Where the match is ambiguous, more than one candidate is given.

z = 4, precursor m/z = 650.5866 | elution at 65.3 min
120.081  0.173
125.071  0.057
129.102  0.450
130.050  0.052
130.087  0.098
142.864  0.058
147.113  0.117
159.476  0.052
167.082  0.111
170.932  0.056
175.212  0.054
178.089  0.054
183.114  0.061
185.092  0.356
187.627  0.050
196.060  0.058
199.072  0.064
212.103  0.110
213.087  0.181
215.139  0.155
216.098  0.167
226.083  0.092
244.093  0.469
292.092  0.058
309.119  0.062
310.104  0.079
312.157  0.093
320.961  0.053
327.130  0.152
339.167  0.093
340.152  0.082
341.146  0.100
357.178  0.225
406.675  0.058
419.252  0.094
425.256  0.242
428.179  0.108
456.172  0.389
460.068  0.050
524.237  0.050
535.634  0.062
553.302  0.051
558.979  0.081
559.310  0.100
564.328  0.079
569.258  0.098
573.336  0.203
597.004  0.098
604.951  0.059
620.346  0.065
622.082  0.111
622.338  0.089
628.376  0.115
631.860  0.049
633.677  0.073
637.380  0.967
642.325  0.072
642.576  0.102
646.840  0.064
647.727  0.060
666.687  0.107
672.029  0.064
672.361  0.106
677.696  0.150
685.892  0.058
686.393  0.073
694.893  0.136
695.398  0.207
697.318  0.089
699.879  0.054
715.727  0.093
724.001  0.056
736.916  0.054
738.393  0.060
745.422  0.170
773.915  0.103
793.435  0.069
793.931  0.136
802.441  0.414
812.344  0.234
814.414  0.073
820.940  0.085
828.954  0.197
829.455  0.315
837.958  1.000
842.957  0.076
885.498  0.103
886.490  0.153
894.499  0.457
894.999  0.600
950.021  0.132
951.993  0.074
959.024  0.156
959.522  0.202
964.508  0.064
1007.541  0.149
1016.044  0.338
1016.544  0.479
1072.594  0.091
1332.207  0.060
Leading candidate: DPNEINEIANTN(+0.98)SRQNIRKMIK
Chance of being right: 0.95
PTMs: deamidation on N12
Theoretical neutral mass: 2598.3184 Da
Matched intensity: 71%
Cleavages seen: 12 of 21
Source protein: Ribosomal protein L19 (LOC113496638, A0A7E5VTX2)
Residues: 25-46
Precursor neutral mass: 2598.317 Da
Residues whose order the peaks leave open: D1-P2, S13-I21
Peak annotations:
mz,ion
129.102,y1-H2O
130.087,y1-NH3
147.113,y1
185.092,a2
212.103,int(PN)
213.087,b2
216.098,int(NT)
226.083,int(NE-H2O)
244.093,int(NE)
309.119,b3-H2O
310.104,b3-NH3
327.130,b3
339.167,int(NEI-H2O)
341.146,int(PNE)
357.178,int(NEI)
425.256,y10³⁺
428.179,a4
456.172,b4
558.979,y14³⁺
559.310,y14³⁺ isotope
569.258,b5
628.376,y10-H2O²⁺
637.380,y10²⁺
677.696,y17³⁺
685.892,y11-H2O²⁺
686.393,y11-H2O²⁺ isotope
694.893,y11²⁺
695.398,y11²⁺ isotope
697.318,int(PNEINE)
745.422,y12²⁺
793.435,y13-H2O²⁺
793.931,y13-NH3²⁺
802.441,y13²⁺
812.344,b7
828.954,y14-H2O²⁺
829.455,y14-H2O²⁺ isotope
837.958,y14²⁺
885.498,y15-H2O²⁺
894.499,y15²⁺
894.999,y15²⁺ isotope
950.021,y16-H2O²⁺
959.024,y16²⁺
959.522,y16²⁺ isotope
1016.044,y17²⁺
1016.544,y17²⁺ isotope
1072.594,y18²⁺

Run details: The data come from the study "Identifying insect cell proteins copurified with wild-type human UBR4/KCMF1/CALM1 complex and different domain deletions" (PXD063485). Source species: Trichoplusia ni. Sample conditions: strain: High Five cells; material: purified recombinant human UBR4/KCMF1/CALM1 complex with copurified insect proteins; extract: HisTrap affinity and size-exclusion purification. Enzyme: Asp-N. These are HCD spectra acquired on Orbitrap Exploris 480.